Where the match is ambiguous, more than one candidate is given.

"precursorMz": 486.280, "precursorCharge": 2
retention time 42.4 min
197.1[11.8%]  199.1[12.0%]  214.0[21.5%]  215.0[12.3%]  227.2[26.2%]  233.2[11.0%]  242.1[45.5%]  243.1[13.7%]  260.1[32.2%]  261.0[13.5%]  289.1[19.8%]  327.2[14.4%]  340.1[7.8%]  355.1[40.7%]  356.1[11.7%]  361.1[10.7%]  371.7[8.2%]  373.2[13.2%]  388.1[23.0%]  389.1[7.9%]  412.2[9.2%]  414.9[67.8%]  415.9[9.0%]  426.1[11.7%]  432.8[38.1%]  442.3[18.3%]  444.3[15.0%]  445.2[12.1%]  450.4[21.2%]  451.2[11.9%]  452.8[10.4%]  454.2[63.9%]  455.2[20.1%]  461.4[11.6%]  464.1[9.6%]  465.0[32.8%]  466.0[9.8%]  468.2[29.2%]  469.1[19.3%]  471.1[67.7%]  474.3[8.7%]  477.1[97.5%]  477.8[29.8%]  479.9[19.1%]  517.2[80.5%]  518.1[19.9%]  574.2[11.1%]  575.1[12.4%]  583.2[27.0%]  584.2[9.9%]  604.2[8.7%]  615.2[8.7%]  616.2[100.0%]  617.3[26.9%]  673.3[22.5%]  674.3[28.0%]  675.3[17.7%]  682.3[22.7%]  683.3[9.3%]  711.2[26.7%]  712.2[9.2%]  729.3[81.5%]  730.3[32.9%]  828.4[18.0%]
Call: no reliable match
Measured neutral mass: 970.545 Da

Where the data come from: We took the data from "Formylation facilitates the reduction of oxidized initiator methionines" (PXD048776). Taxon: Escherichia coli. Conditions of this sample: method: C18 nanoLC, Orbitrap Fusion Lumos, positive mode, DDA CID. Enzyme used for proteolysis: trypsin. Tandem mass spectra were obtained by CID. The fragment scans are low resolution (about ±0.5 m/z).